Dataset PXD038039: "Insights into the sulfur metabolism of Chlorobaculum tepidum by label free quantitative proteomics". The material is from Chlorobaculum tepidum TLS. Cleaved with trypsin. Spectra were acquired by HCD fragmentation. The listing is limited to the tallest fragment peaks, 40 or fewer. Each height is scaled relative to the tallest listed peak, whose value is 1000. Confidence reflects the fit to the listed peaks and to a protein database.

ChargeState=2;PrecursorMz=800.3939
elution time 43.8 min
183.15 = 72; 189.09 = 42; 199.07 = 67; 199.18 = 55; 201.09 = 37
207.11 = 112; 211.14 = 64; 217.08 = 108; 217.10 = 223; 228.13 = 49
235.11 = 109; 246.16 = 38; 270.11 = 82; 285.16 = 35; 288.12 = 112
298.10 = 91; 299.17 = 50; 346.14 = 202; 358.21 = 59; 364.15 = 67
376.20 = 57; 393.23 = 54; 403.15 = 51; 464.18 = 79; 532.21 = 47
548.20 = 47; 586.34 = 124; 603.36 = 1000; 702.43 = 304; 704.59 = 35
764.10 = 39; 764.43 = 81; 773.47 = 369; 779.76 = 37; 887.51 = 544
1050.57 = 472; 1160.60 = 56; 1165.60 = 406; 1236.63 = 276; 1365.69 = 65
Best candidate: FSEADYNAVPIFAR
ID confidence: near certain
Formula: C74H106N18O22; Calculated monoisotopic mass: 1598.7729 Da; Precursor error: +0.2 ppm; Bonds covered: 10 of 13; Precursor neutral mass: 1598.773 Da; Stretches of unproven order: F1-S2, P10-I11, A13-R14
Marked peaks: 603.36 y_5, 887.51 y_8, 1050.57 y_9, 1165.60 y_10, 773.47 y_7, 702.43 y_6, 1236.63 y_11, 217.10 b_2-18, 346.14 b_3-18, 586.34 y_5-17, 288.12 internal-SEA, 207.11 a_2, 235.11 b_2, 217.08 internal-SE, 270.11 internal-SEA-18, 464.18 internal-ADYN, 183.15 internal-PI-28, 364.15 b_3, 199.07 internal-SE-18, 1365.69 y_12, 211.14 internal-PI, 358.21 internal-PIF, 376.20 y_3-17, 393.23 y_3, 403.15 internal-SEAD, 532.21 b_5-18, 189.09 internal-SE-28, 246.16 y_2, 201.09 internal-EA, 285.16 internal-NAV